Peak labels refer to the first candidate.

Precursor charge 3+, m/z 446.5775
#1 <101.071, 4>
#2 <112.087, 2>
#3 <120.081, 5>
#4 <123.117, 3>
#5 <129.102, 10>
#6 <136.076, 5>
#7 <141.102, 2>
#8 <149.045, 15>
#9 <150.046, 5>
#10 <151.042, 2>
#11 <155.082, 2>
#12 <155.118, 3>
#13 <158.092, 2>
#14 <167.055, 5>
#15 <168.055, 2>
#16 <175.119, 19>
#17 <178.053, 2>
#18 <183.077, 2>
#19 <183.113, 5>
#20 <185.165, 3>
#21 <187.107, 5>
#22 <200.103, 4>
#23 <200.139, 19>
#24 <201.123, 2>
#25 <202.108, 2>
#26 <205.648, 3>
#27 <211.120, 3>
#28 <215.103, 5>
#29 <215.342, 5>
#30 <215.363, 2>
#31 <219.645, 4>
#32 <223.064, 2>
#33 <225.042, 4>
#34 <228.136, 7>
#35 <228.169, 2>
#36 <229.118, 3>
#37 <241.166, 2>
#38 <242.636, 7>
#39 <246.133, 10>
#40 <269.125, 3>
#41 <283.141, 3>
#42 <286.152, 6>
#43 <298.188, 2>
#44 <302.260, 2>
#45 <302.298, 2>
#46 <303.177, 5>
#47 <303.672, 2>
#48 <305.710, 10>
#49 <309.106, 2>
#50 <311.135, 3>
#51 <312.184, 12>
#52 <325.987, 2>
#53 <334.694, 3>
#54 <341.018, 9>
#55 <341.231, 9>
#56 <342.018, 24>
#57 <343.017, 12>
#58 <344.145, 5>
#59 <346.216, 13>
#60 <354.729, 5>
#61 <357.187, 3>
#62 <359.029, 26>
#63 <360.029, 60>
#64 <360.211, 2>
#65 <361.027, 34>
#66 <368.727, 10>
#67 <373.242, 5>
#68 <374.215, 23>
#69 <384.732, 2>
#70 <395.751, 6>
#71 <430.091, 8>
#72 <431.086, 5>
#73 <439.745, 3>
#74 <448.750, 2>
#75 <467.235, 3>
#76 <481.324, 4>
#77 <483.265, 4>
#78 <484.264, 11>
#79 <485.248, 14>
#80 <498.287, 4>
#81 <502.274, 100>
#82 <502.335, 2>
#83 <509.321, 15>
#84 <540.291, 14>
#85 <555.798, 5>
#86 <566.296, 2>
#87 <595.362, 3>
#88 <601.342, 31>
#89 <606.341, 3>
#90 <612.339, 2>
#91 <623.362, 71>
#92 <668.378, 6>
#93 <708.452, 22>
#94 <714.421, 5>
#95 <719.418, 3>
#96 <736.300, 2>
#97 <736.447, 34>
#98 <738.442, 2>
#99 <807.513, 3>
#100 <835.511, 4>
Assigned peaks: [(175.119, "y1"), (483.265, "y5"), (540.291, "y6"), (668.378, "y7"), (334.694, "y7++"), (448.750, "y9++"), (498.287, "y10++"), (555.798, "y11++"), (612.339, "y12++"), (228.136, "b2"), (158.092, "y1-NH3"), (439.745, "y9-H2O++"), (200.139, "a2"), (112.087, "R-NH3 immonium")]
Peptide call: NLDVEVKGPGPGR, very likely
PTMs: none
Elemental formula: C57H96N18O19
Theoretical neutral mass: 1336.7099 Da
Precursor mass error: +0.6 ppm
Backbone bonds with an ion: 8 of 12
Measured neutral mass: 1336.711 Da
Residues the ladder does not order: E5-V6, P9-G12
Probable co-eluting peptide: ARLPANLVQAQR, charge 3, m/z 446.27; its peaks: y2 303.177, b3 341.231, y3 374.215, y4 502.274, b5 509.321, y5 601.342, b6 623.362, y6 714.421, b7 736.447, b8 835.511

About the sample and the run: For digestion, trypsin was used. Which instrument and fragmentation? Q Exactive HF-X and HCD.